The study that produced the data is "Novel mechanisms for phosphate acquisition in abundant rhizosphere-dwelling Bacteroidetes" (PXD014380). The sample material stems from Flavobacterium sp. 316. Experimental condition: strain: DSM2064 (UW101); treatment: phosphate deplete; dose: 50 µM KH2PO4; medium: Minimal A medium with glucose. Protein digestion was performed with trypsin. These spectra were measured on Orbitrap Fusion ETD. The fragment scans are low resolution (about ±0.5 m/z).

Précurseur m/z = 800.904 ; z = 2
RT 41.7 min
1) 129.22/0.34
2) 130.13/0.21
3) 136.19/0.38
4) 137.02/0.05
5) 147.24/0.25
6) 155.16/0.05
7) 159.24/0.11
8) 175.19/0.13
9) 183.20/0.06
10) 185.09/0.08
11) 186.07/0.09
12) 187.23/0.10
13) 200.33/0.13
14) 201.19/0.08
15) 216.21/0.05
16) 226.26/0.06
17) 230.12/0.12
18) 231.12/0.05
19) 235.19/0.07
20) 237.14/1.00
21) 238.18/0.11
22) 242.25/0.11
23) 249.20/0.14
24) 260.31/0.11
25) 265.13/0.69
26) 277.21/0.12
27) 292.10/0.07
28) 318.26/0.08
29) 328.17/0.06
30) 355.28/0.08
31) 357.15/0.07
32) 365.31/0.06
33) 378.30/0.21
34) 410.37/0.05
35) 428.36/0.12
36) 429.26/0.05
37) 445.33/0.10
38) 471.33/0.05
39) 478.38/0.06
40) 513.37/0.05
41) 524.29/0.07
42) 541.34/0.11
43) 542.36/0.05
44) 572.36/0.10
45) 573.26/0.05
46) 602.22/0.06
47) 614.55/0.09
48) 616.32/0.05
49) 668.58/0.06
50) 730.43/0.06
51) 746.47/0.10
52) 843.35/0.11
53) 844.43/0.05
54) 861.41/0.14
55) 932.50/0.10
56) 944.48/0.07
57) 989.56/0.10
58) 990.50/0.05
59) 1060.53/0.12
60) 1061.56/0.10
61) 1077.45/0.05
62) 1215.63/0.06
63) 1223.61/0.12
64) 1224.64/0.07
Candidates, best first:
1. TYLYAKDWDNAIK (0.99)
Calculated mass: 1599.7933 Da; Share of listed intensity explained: 59%; Bonds covered: 9 of 12; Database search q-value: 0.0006; Neutral mass: 1599.793 Da; Order not fixed by the main ion series: T1-Y2, W8-D9, N10-A11
Explained peaks:
1) 129.22/0.34 [y1-18]
2) 130.13/0.21 [n/a]
3) 136.19/0.38 [imm Y]
4) 137.02/0.05 [n/a]
5) 147.24/0.25 [y1]
6) 155.16/0.05 [n/a]
7) 159.24/0.11 [imm W]
8) 175.19/0.13 [n/a]
9) 183.20/0.06 [n/a]
10) 185.09/0.08 [n/a]
11) 186.07/0.09 [n/a]
12) 187.23/0.10 [n/a]
13) 200.33/0.13 [n/a]
14) 201.19/0.08 [n/a]
15) 216.21/0.05 [n/a]
16) 226.26/0.06 [n/a]
17) 230.12/0.12 [n/a]
18) 231.12/0.05 [n/a]
19) 235.19/0.07 [n/a]
20) 237.14/1.00 [a2]
21) 238.18/0.11 [n/a]
22) 242.25/0.11 [y2-18]
23) 249.20/0.14 [n/a]
24) 260.31/0.11 [y2]
25) 265.13/0.69 [b2]
26) 277.21/0.12 [n/a]
27) 292.10/0.07 [n/a]
28) 318.26/0.08 [n/a]
29) 328.17/0.06 [n/a]
30) 355.28/0.08 [n/a]
31) 357.15/0.07 [n/a]
32) 365.31/0.06 [n/a]
33) 378.30/0.21 [b3]
34) 410.37/0.05 [n/a]
35) 428.36/0.12 [b7^2 or y4-17]
36) 429.26/0.05 [n/a]
37) 445.33/0.10 [y4]
38) 471.33/0.05 [n/a]
39) 478.38/0.06 [n/a]
40) 513.37/0.05 [a4]
41) 524.29/0.07 [b4-17]
42) 541.34/0.11 [b4]
43) 542.36/0.05 [n/a]
44) 572.36/0.10 [n/a]
45) 573.26/0.05 [n/a]
46) 602.22/0.06 [n/a]
47) 614.55/0.09 [n/a]
48) 616.32/0.05 [n/a]
49) 668.58/0.06 [n/a]
50) 730.43/0.06 [n/a]
51) 746.47/0.10 [y6]
52) 843.35/0.11 [y7-18]
53) 844.43/0.05 [n/a]
54) 861.41/0.14 [y7]
55) 932.50/0.10 [n/a]
56) 944.48/0.07 [n/a]
57) 989.56/0.10 [y8]
58) 990.50/0.05 [y8+i]
59) 1060.53/0.12 [y9]
60) 1061.56/0.10 [y9+i]
61) 1077.45/0.05 [n/a]
62) 1215.63/0.06 [n/a]
63) 1223.61/0.12 [y10]
64) 1224.64/0.07 [y10+i]